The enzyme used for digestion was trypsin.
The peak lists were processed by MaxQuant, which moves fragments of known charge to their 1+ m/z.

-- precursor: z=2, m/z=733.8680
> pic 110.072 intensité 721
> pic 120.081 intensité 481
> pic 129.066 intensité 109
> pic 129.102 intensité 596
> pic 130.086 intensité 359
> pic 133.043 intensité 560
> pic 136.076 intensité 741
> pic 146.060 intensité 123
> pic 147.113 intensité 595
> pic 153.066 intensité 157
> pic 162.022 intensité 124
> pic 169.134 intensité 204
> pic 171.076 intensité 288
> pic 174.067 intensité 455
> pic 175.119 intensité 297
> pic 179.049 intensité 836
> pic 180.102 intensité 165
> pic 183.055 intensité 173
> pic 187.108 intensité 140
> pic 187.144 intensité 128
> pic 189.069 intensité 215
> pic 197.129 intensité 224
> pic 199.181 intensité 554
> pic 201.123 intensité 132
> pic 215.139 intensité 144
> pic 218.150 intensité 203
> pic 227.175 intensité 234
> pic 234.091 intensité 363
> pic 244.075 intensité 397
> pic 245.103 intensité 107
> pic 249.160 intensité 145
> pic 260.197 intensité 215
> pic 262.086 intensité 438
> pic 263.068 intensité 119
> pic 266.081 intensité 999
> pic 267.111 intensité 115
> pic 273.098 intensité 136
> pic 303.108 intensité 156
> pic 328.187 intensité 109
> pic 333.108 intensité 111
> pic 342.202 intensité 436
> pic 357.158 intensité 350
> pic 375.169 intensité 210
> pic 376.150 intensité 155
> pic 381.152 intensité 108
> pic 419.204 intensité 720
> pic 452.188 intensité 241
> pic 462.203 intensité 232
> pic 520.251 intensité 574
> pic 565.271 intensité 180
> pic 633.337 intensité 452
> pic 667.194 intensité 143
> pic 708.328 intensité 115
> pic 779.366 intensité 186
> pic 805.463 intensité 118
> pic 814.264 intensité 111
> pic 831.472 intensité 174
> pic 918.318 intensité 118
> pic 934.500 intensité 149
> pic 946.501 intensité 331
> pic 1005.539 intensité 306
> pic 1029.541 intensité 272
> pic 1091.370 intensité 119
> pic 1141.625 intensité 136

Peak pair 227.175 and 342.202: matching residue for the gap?
The spacing of 115.027 matches aspartate (D), whose residue mass is 115.027.

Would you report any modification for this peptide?
Yes, this peptide has carbamidomethylation on C14.

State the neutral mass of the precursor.
1465.721 Da, where the mass equals 2 times (m/z − 1.00728).

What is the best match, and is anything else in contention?
LLDVLGGHEAPVSC(+57.02) - high

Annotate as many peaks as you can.
ion	m/z
y2	266.081
y1	179.049
immonium H	110.072
immonium C(cam)	133.043
a2	199.181
b3	342.202
b10	1005.539
b2	227.175
y4	462.203
b9	934.500
b8	805.463
int. LDV	328.187
int. GGHE	381.152

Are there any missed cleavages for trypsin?
None.

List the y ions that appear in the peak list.
y1, y2 and y4.

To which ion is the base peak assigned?
m/z: 266.081 | Ion: y2 | Description: the last 2 residues (SC), charge 1+